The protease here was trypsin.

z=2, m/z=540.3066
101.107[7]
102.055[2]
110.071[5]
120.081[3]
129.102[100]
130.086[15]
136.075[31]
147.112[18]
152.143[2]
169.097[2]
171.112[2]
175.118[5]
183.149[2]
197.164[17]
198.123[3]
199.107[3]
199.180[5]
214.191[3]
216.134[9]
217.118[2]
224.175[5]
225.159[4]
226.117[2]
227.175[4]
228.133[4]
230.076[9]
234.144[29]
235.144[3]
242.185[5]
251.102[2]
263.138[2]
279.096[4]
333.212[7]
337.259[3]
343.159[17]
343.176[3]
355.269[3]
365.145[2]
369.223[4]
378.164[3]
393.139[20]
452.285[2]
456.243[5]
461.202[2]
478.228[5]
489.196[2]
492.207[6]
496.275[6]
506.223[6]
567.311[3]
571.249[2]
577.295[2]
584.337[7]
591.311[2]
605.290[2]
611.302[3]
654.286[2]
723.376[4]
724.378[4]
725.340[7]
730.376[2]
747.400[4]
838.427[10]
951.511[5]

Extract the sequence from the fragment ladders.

Charge 2+ and m/z 540.3066 put the neutral mass of the precursor at 1078.599 Da.

In the y series, reading runs from the C-terminus and begins at water plus a proton (19.018):
y1 147.112: +128.094 = K
y2 234.144: +87.032 = S
y3 333.212: +99.068 = V
y4 496.275: +163.063 = Y
y5 611.302: +115.027 = D
y6 725.340: +114.038 = N
y7 838.427: +113.087 = L/I
y8 951.511: +113.084 = L/I
From the last y ion to the intact peptide (MH+): 128.09 = K

b series, reading in from the N-terminus, initial value a proton (1.007):
b2 242.185: +241.178 = a gap, perhaps K + L/I
b3 355.269: +113.084 = L/I
b5 584.337: +229.068 = a gap, perhaps D + N
b6 747.400: +163.063 = Y
Last b -> MH+ - H2O (whole peptide): 314.20 = a gap of unknown composition

The match is KLINDYVSK (calculated mass 1078.602 Da). These steps cannot tell L from I.

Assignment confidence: high
Annotated peaks:
y1: 147.112
y2: 234.144
y3: 333.212
y4: 496.275
y5: 611.302
y6: 725.340
y7: 838.427
y8: 951.511
b2: 242.185
b3: 355.269
b5: 584.337
b6: 747.400
y1-H2O: 129.102
y1-NH3: 130.086
y2-H2O: 216.134
y2-NH3: 217.118
b2-H2O: 224.175
b2-NH3: 225.159
b3-H2O: 337.259
b4-NH3: 452.285
b5-NH3: 567.311
b6-NH3: 730.376
a1: 101.107
a2: 214.191
int. LI-CO: 199.180
int. LI: 227.175
int. IN: 228.133
int. ND: 230.076
int. YV-CO: 235.144
int. DY-CO: 251.102
int. YV: 263.138
int. DY: 279.096
int. IND: 343.159
int. DYV: 378.164
int. NDY: 393.139
int. LIND: 456.243
int. NDYV: 492.207
int. INDY: 506.223
immonium Y: 136.075